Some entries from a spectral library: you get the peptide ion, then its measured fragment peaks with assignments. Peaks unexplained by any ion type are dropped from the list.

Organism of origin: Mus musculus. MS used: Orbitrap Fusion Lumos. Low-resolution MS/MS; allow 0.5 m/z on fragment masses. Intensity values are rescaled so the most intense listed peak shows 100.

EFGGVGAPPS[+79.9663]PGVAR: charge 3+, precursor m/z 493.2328
(175.13 81%) "y1"
(249.08 62%) "a2"
(345.17 50%) "y3"
(402.24 45%) "y4"
(430.92 100%) "y8 2+"
(466.13 35%) "y9 2+"
(499.28 57%) "y5"
Assignment confidence: secure, 99%